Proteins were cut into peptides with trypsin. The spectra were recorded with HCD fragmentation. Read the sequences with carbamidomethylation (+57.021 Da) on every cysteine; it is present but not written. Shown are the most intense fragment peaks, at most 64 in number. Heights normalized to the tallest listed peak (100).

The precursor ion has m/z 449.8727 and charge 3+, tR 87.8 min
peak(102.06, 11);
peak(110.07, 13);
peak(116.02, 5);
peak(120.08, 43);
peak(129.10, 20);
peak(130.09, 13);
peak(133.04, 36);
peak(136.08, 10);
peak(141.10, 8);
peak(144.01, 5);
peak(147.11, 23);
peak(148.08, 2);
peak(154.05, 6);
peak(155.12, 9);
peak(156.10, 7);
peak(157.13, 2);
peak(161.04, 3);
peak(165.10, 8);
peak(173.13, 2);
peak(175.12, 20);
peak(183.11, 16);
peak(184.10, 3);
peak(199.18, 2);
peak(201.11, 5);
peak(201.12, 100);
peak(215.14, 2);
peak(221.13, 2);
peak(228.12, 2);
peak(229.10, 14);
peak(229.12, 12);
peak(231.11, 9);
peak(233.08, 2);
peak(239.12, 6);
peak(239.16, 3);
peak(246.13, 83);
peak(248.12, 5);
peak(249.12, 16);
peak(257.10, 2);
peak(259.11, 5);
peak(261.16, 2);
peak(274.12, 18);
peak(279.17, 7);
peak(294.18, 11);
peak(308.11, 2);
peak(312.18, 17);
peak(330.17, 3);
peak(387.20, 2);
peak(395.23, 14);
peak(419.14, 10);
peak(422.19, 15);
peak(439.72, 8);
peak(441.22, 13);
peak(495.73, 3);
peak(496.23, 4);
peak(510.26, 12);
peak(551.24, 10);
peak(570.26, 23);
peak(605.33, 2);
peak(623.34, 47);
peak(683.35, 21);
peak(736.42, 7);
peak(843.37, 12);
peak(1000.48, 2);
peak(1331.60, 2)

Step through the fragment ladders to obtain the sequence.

The neutral mass calculated from the precursor m/z 449.8727 and charge 3+ is 1346.596 Da.

The y series goes from the C-terminus, and its starting value is water plus a proton (19.018):
y1 175.12: +156.10 = R
y2 312.18: +137.06 = H
y3 441.22: +129.04 = E
y4 570.26: +129.04 = E
y5 683.35: +113.09 = L/I
y6 843.37: +160.02 = C(+57.02)
MH+ exceeds the last y ion by 504.23, corresponding to an open gap

Together the steps give (504.23 Da)CLEEHR, with each open stretch written as its mass. Mass does not tell L from I, so L stands for either.

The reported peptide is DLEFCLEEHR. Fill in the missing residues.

504.23: DLEF, 504.222 by calculation
Peptide mass: 1346.593 Da (calculated).

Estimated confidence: very high
Ion assignments: [(102.06, "E immonium"), (110.07, "H immonium"), (120.08, "F immonium"), (133.04, "C(cam) immonium"), (175.12, "y1"), (201.12, "a2"), (229.12, "b2"), (312.18, "y2"), (330.17, "a3"), (422.19, "y6²⁺"), (441.22, "y3"), (495.73, "y7²⁺"), (551.24, "y8-H2O²⁺"), (570.26, "y4"), (683.35, "y5"), (843.37, "y6")]